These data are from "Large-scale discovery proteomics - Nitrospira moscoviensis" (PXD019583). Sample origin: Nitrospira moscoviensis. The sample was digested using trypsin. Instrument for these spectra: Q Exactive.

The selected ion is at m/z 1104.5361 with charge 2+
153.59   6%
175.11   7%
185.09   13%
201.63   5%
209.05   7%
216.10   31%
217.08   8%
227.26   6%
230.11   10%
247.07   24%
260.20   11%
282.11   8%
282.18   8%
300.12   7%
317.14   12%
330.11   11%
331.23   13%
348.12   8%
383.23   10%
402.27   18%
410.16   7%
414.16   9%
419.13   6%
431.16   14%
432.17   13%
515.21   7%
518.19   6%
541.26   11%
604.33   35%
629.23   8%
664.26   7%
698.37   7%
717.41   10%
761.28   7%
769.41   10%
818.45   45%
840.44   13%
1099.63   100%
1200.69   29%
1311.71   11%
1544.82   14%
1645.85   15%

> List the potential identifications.
MDTTNTDTQTPAITLSDAALK, confident

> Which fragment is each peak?
216.10 is int TN, 217.08 is int DT, 230.11 is int TQ, 247.07 is b_2, 260.20 is y_2, 282.18 is int PAI, 317.14 is int TTN, 330.11 is b_3-H2O, 331.23 is y_3, 348.12 is b_3, 383.23 is int TPAI, 402.27 is y_4, 431.16 is b_4-H2O, 432.17 is int DTTN, 604.33 is y_6, 664.26 is b_6, 717.41 is y_7, 761.28 is b_7-H2O, 818.45 is y_8, 1099.63 is y_11, 1200.69 is y_12, 1311.71 is y_13-NH3, 1544.82 is y_15, 1645.85 is y_16

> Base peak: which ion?
That's y_11 at m/z 1099.63, in other words the last 11 residues (PAITLSDAALK), charge 1+.

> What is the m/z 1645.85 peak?
At m/z 1645.85 the ion is y_16, which denotes the last 16 residues (TDTQTPAITLSDAALK), charge 1+.

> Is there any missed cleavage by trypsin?
No site was missed.

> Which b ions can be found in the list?
b2, b3 and b6.